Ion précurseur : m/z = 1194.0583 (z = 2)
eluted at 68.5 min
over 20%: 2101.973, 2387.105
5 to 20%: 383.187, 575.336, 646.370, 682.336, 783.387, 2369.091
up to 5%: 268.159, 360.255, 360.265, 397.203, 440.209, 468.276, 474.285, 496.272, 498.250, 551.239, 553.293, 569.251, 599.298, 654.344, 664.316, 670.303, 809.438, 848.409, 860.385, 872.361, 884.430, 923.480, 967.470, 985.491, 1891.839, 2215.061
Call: GDIPLGETTTC[Carbamidomethyl]GDFNYATDLVK (confidence 0.99)
Mods: carbamidomethylation on C11
Share of listed intensity explained: 92%
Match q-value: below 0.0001
Observed mass: 2386.102 Da
Peak annotations: 2387.105 (precursor); 2101.973 (y19); 682.336 (b7); 383.187 (b4); 783.387 (b8); 646.370 (y6); 575.336 (y5); 474.285 (y4); 2215.061 (y20); 553.293 (b6); 496.272 (b5); 967.470 (b10-18); 884.430 (b9); 397.203 (internal-PLGE); 809.438 (y7); 654.344 (a7); 985.491 (b10); 1891.839 (y17); 498.250 (internal-PLGET); 923.480 (y8); 664.316 (b7-18); 468.276 (a5); 599.298 (internal-PLGETT)

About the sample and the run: Proteins were cut into peptides with trypsin.